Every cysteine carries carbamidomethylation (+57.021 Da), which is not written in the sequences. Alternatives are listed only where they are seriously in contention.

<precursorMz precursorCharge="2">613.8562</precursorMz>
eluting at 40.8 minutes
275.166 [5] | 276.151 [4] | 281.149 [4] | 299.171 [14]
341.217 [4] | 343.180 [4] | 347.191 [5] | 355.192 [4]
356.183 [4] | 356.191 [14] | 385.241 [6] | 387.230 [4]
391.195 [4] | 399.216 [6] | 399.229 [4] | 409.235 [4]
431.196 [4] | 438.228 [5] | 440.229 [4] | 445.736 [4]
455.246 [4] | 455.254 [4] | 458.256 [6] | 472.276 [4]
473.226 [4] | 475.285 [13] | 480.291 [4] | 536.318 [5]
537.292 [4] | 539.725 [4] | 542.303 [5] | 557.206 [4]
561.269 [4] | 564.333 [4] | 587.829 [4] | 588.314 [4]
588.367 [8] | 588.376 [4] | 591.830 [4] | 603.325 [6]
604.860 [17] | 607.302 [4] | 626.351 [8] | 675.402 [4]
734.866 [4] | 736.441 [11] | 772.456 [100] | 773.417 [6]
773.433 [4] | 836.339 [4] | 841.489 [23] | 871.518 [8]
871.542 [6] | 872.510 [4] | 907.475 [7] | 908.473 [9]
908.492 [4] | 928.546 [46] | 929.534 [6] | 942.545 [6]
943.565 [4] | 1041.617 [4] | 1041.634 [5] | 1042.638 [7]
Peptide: NALGVPSITVQK, firm
PTMs: none
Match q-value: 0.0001
Protein: Chromosome partition protein Smc (NEF87_000731, A0ABY6HPH9)
Residues: 415-426
Organism: Candidatus Lokiarchaeum
Observed mass: 1225.698 Da
Fragment matches: 275.166: y2 | 299.171: b3 | 341.217: internal ALGV | 356.191: b4 | 438.228: b5-NH3 | 455.254: b5 | 458.256: y4-NH3 | 475.285: y4 | 588.376: y5 | 604.860: precursor-H2O++ | 626.351: internal PSITVQ | 675.402: y6 | 772.456: y7 | 871.518: y8 | 928.546: y9 | 1041.634: y10

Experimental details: Biological source: Candidatus Lokiarchaeum ossiferum. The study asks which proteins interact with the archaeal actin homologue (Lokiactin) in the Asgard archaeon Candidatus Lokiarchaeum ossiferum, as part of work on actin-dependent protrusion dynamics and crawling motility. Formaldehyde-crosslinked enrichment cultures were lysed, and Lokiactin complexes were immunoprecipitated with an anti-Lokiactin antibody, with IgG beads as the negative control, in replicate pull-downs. Sample conditions: material: formaldehyde-crosslinked cell lysate; treatment: anti-Lokiactin antibody pull-down; extract: immunoprecipitation, on-bead digest. The sample was digested using trypsin. Data were collected on timsTOF HT.